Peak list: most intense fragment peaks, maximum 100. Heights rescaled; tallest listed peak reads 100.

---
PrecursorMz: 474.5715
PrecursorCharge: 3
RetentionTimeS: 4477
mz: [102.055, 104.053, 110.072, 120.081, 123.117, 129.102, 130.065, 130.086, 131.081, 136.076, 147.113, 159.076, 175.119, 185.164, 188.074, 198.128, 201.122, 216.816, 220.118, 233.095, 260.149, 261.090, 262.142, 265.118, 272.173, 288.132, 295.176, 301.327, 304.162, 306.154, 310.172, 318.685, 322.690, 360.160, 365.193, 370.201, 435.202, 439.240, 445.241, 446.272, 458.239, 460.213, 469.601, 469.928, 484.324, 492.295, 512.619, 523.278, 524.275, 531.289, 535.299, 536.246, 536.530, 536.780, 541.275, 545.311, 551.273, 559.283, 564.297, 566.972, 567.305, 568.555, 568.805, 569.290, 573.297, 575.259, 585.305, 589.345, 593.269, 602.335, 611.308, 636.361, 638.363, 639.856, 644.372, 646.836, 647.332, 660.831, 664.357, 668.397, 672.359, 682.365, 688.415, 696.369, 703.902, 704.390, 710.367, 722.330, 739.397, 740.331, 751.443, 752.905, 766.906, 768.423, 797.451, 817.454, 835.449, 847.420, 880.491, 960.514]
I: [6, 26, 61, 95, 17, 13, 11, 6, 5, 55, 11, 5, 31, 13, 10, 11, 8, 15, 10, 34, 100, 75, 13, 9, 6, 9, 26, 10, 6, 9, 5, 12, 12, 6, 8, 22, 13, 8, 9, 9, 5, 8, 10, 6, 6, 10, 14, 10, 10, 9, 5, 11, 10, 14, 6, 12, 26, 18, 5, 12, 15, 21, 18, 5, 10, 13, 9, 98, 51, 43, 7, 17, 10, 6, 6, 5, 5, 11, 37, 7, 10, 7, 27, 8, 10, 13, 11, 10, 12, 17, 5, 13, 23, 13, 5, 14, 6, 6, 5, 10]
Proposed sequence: EPRWLFGTMER, 0.99
Modifications: none; Error: +0.4 ppm; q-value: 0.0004; From protein: Choline/ethanolamine kinase (Chkb, O55229); Location: 184-194; Organism: Mus musculus; Observed mass: 1420.693 Da
Annotation: [(120.081, "imm F"), (593.269, "y5"), (664.357, "b5-H2O"), (175.119, "y1"), (551.273, "b4-H2O"), (104.053, "imm M"), (740.331, "y6"), (435.202, "y3"), (575.259, "y5-H2O"), (536.246, "y4"), (722.330, "y6-H2O"), (288.132, "y5-H2O(2+)"), (365.193, "b3-H2O"), (682.365, "b5"), (304.162, "y2"), (102.055, "a1"), (647.332, "y10(2+) iso1"), (646.836, "y10(2+)"), (569.290, "b4")]

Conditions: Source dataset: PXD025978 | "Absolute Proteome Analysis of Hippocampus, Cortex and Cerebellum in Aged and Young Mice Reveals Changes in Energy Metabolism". The sample analysed here came from Mus musculus. The enzyme used for digestion was trypsin. The measurements used Q Exactive HF as the mass spectrometer and HCD for fragmentation.